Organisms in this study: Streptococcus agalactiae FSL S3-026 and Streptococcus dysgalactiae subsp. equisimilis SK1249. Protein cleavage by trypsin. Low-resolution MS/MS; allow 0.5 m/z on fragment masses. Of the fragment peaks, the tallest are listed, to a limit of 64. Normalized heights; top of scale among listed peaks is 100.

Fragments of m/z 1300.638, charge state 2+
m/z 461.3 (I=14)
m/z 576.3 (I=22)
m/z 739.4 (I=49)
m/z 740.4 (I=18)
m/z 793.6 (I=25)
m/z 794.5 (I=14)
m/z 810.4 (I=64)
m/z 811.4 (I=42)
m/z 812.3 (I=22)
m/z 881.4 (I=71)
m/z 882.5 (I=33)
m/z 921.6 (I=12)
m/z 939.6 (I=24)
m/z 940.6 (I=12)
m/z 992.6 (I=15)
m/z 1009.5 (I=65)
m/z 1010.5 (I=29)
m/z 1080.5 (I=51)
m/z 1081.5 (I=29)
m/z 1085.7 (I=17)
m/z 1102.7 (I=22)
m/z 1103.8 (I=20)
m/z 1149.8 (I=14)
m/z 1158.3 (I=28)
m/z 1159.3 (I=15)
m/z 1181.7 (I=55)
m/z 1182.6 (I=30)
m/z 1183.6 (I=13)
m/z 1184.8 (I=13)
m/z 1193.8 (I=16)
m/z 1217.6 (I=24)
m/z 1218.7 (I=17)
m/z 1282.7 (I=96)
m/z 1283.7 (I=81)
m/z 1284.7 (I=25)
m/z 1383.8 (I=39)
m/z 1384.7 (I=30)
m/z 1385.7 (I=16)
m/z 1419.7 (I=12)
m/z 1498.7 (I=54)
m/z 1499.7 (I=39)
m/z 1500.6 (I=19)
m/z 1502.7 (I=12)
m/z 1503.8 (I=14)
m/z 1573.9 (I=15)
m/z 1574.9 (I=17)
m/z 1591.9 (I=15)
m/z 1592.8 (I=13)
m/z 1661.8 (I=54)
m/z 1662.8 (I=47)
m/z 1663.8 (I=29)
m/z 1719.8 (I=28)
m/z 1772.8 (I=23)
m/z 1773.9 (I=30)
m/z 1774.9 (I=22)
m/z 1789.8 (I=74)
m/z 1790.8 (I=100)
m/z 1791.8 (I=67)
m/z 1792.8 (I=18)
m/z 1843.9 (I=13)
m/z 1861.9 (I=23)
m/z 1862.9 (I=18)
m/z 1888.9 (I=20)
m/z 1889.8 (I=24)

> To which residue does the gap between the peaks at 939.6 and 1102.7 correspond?
A gap of 163.1 fits tyrosine (Y), residue mass 163.1.

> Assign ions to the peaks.
461.3 [y4], 576.3 [y5], 739.4 [y6], 740.4 [y6 isotope], 793.6 [b8-H2O], 810.4 [y7], 881.4 [y8], 882.5 [y8 isotope], 921.6 [b9-H2O], 939.6 [b9], 940.6 [b9 isotope], 992.6 [y18-H2O++ or y9-NH3], 1009.5 [y9], 1010.5 [y9 isotope], 1080.5 [y10], 1081.5 [y10 isotope], 1085.7 [b10-NH3], 1102.7 [b10], 1158.3 [y21++], 1181.7 [y11], 1182.6 [y11 isotope], 1193.8 [y22++], 1217.6 [b11], 1218.7 [b11 isotope], 1282.7 [y12], 1283.7 [y12 isotope], 1383.8 [y13], 1384.7 [y13 isotope], 1419.7 [b13], 1498.7 [y14], 1499.7 [y14 isotope], 1502.7 [b14-H2O], 1503.8 [b14-NH3], 1573.9 [b15-H2O], 1591.9 [b15], 1592.8 [b15 isotope], 1661.8 [y15], 1662.8 [y15 isotope], 1719.8 [b16], 1772.8 [y16-NH3], 1773.9 [b17-NH3], 1774.9 [b17-NH3 isotope], 1789.8 [y16], 1790.8 [b17], 1791.8 [b17 isotope], 1843.9 [b18-H2O], 1861.9 [b18], 1862.9 [b18 isotope], 1888.9 [y17], 1889.8 [y17 isotope]

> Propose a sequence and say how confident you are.
ITAGQQLVQYDTTTAQAAYDTANR, 0.99

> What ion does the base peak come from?
Identity of m/z 1790.8: b17 - the first 17 residues (ITAGQQLVQYDTTTAQA), charge 1+.

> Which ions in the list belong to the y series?
y4, y5, y6, y7, y8, y9, y10, y11, y12, y13, y14, y15, y16, y17, y21 and y22.